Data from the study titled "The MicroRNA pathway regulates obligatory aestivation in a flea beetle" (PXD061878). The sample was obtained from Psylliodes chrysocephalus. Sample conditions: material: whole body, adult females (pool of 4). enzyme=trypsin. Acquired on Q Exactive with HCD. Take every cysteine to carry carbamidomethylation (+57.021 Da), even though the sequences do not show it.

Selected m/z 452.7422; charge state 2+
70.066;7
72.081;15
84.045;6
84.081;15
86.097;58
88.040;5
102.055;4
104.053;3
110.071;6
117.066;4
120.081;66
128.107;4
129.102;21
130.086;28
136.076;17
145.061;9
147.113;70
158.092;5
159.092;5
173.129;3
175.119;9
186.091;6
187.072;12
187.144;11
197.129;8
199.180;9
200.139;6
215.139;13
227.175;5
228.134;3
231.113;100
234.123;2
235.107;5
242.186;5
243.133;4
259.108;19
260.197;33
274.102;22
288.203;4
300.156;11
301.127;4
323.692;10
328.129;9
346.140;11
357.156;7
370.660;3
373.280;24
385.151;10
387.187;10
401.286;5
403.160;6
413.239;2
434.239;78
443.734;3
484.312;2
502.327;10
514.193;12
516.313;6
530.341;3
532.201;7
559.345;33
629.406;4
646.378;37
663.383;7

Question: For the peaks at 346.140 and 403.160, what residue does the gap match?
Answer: Subtraction gives 57.020, which matches the residue mass of glycine (G) (57.021).

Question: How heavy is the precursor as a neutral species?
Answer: The expression (m/z − 1.00728) × 2 evaluates to 903.470 Da.

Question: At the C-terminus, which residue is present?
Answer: Lysine, i.e. K.

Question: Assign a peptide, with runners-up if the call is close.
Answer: [-17.0265]-QFSGELLK
Est. probability: 0.99

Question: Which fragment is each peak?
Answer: a1 = 84.045, Imm-K-17 = 84.081, Imm-L/I = 86.097, Imm-E = 102.055, internal SG-28 = 117.066, Imm-F = 120.081, y1-18 = 129.102, y1-17 = 130.086, internal SG = 145.061, y1 = 147.113, internal GE = 187.072, internal LL-28 = 199.180, internal EL-28 = 215.139, internal LL = 227.175, a2 = 231.113, internal FS = 235.107, y2-18 = 242.186, internal EL = 243.133, b2 = 259.108, y2 = 260.197, internal SGE = 274.102, internal GEL = 300.156, y6(2+) = 323.692, b3-18 = 328.129, b3 = 346.140, y3 = 373.280, b4-18 = 385.151, internal SGEL = 387.187, b4 = 403.160, internal GELL = 413.239, precursor-18(2+) = 443.734, y4-18 = 484.312, y4 = 502.327, b5-18 = 514.193, b5 = 532.201, y5 = 559.345, y6 = 646.378

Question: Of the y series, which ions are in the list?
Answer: y1, y2, y3, y4, y5 and y6.

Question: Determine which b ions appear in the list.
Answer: b2, b3, b4 and b5.